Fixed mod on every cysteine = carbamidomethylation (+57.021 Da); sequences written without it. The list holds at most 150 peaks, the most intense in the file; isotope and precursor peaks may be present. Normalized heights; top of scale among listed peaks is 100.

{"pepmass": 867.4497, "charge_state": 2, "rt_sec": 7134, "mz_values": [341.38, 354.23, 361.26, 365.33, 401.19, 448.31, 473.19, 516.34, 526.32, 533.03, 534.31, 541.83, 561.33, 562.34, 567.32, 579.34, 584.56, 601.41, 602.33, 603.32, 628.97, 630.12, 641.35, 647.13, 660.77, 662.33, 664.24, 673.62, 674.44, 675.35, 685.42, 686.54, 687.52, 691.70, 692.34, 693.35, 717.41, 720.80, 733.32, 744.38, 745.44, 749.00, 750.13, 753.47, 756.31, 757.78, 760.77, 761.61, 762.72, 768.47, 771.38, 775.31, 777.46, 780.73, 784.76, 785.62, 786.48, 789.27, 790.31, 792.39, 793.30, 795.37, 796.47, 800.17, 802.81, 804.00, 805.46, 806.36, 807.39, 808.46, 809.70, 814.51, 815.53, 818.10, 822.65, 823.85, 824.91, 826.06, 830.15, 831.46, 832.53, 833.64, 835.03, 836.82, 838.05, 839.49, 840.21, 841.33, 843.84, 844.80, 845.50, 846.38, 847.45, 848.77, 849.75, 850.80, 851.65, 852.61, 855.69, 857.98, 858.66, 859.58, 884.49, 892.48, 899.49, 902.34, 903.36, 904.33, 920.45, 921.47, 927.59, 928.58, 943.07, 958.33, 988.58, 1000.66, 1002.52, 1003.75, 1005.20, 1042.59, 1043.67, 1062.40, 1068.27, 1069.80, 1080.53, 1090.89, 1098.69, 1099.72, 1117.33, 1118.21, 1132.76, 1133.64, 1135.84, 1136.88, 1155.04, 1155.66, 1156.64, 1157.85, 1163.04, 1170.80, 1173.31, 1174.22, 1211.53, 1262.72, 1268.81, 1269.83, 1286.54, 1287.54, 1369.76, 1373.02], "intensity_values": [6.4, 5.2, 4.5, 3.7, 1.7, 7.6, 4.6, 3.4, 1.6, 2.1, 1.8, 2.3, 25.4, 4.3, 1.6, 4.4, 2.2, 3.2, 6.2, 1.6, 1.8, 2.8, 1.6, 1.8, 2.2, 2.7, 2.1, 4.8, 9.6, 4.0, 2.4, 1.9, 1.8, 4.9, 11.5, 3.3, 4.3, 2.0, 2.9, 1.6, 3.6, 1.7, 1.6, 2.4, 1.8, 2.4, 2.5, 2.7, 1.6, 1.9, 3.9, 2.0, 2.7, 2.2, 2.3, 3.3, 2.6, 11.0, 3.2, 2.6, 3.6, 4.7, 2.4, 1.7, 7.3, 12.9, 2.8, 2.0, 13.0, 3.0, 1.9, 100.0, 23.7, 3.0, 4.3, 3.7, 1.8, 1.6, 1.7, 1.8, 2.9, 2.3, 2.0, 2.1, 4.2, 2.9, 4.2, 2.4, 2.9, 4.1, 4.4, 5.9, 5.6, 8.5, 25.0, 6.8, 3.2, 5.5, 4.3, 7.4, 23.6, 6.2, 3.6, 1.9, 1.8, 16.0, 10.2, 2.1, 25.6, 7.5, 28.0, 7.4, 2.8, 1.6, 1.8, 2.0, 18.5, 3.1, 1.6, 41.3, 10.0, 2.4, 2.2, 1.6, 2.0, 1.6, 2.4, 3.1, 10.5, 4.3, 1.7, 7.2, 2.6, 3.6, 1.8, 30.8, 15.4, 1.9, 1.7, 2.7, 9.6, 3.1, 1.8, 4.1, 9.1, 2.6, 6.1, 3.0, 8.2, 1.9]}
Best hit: CGFTLLDLPGVLSGER (99%)
Mods: only the fixed ones | Error: +1.8 ppm | Explained intensity: 49% | Bond coverage: 9 of 15 | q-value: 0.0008
Fragment ions: [(361.26, "y3"), (561.33, "y5"), (717.41, "y7"), (814.51, "y8"), (927.59, "y9"), (1042.59, "y10"), (1155.66, "y11"), (1268.81, "y12"), (1369.76, "y13"), (579.34, "b5"), (692.34, "b6"), (807.39, "b7"), (920.45, "b8"), (674.44, "b6-H2O"), (789.27, "b7-H2O"), (858.66, "prec-H2O^2"), (562.34, "y5 13C"), (675.35, "b6-H2O 13C"), (693.35, "b6 13C"), (790.31, "b7-H2O 13C"), (808.46, "b7 13C"), (815.53, "y8 13C"), (921.47, "b8 13C"), (928.58, "y9 13C"), (1043.67, "y10 13C"), (1156.64, "y11 13C"), (1269.83, "y12 13C")]

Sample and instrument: The sample derives from Saccharomyces cerevisiae. Sample conditions: run type: fraction series; material: daughter cells; time: one synchronized cell cycle from virgin G1 cells; fraction: 4. Digested with trypsin. Mass spectrometer: LTQ Orbitrap. Fragment m/z values are accurate only to about 0.5.